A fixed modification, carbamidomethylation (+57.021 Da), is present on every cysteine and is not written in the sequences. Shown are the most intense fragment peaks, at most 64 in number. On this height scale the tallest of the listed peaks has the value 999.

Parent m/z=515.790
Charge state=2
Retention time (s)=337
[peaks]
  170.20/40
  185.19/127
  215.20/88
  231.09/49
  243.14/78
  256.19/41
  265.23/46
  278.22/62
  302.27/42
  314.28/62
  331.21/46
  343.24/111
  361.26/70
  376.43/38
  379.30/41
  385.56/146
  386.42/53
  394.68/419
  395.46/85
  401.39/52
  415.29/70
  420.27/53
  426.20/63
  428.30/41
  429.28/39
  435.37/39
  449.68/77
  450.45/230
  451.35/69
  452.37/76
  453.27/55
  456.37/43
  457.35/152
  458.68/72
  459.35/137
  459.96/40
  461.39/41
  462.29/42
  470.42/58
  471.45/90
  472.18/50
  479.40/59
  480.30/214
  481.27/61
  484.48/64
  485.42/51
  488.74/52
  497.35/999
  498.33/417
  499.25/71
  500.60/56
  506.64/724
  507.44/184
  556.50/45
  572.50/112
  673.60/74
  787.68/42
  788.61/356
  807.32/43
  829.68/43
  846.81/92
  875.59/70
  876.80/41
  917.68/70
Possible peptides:
#1 IEDTDK(+8)K(+8)R(+10) | secure, 98%
Elemental formula: C23[13C]18H73N5[15N]8O16 | Calculated mass: 1029.5665 Da | Cleavages seen: 6 of 7 | Residues whose order the peaks leave open: none
Explained peaks:
185.19: y1 +R(+10)
457.35: y3 +K(+8)K(+8)
572.50: y4 +D
673.60: y5 +T
788.61: y6 +D
394.68: y6++
917.68: y7 +E
243.14: b2 +IE
459.35: b4 +DT
846.81: b7 +DK(+8)K(+8)
450.45: y7-H2O++
556.50: b5-H2O
215.20: a2
506.64: precursor-H2O++

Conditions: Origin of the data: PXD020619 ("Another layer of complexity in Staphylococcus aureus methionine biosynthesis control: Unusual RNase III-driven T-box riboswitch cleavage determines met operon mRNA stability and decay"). Organism(s): Staphylococcus aureus subsp. aureus str. Newman. Proteolysis was carried out with trypsin. Which fragmentation method? CID. Fragments were measured at unit resolution, so match them within 0.5 m/z.